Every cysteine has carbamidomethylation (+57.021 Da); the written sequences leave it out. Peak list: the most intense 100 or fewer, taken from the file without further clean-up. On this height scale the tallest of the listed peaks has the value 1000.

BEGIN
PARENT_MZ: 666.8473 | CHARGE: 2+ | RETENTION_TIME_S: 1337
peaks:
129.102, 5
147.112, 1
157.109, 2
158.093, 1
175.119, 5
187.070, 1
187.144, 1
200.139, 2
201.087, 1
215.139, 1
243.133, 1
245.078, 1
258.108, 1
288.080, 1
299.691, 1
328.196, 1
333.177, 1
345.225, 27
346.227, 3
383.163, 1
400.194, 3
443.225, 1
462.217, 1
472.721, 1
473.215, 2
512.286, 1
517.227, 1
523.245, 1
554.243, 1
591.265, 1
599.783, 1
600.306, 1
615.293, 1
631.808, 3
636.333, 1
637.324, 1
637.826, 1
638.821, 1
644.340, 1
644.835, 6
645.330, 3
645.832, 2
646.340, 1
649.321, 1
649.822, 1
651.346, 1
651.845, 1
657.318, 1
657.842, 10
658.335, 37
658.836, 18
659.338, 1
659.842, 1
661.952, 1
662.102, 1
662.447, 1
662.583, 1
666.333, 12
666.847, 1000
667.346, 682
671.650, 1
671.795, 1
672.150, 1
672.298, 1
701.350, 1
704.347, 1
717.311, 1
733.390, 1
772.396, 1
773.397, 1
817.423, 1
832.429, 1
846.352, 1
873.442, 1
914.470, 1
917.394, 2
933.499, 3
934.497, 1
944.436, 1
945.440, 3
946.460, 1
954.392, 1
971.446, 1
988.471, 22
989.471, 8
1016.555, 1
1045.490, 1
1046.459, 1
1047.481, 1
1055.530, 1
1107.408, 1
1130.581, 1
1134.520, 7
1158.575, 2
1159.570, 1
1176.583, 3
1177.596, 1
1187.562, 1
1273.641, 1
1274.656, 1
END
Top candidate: RNESLTATDGLR
Estimated probability: 0.99
Mods: none
Residues whose order the peaks leave open: N2-E3, S4-L5, T6-A7
What each peak is:
157.109: y1-18
158.093: y1-17
175.119: y1
187.144: int. LT-28
215.139: int. LT
328.196: y3-17
345.225: y3
346.227: y3+i
400.194: b3
443.225: y4-17
523.245: b10^2
600.306: b5
657.842: parent-18^2
658.335: parent-17^2
658.836: parent-17^2+i
659.338: parent-17^2+2i
659.842: parent-17^2+3i
666.847: parent^2
667.346: parent^2+i
733.390: y7
772.396: b7
773.397: b7+i
873.442: b8
933.499: y9
934.497: y9+i
971.446: b9-17
988.471: b9
989.471: b9+i
1045.490: b10
1130.581: a11
1158.575: b11
1159.570: b11+i
1176.583: y11
1177.596: y11+i

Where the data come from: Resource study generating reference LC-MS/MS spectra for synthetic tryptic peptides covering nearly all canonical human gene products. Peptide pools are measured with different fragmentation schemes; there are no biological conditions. Sample conditions: run type: standard. The peptide ions were fragmented by HCD. The peptides are synthetic standards.